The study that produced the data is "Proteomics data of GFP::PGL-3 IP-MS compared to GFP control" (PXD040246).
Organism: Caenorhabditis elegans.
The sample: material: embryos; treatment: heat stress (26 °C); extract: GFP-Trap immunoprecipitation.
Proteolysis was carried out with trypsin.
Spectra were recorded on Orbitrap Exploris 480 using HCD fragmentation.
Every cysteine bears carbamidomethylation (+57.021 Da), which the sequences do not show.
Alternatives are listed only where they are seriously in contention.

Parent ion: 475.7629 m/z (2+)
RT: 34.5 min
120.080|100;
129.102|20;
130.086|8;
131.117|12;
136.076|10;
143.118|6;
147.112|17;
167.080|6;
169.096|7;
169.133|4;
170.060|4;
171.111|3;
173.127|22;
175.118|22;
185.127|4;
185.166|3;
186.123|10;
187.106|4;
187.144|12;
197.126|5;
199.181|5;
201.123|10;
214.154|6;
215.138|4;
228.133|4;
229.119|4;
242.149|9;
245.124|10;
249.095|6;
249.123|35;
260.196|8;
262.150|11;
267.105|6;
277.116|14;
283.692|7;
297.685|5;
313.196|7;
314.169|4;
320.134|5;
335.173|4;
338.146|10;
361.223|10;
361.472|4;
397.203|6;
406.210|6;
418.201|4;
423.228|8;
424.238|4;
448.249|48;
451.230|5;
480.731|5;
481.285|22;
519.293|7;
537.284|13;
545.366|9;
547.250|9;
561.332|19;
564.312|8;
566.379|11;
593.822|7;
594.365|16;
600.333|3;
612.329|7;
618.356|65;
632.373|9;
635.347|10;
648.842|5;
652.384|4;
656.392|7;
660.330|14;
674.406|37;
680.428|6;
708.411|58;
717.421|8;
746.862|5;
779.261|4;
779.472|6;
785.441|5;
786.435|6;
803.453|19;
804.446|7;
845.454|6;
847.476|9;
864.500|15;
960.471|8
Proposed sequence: FEEALTLK
Estimated confidence: 98%
Modifications: none
Theoretical neutral mass: 949.5120 Da
Share of listed intensity explained: 29%
Cleavages seen: 5 of 7
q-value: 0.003
Order taken from the database: A4-T6
Assignments:
Imm-F: 120.080
y(1)-H2O+: 129.102
y(1)-NH3+: 130.086
y(1)+: 147.112
a(2)+: 249.123
y(2)+: 260.196
b(2)+: 277.116
internal EAL: 314.169
y(5)+: 545.366
y(6)-H2O+: 656.392
y(6)+: 674.406
y(7)-H2O+: 785.441
y(7)+: 803.453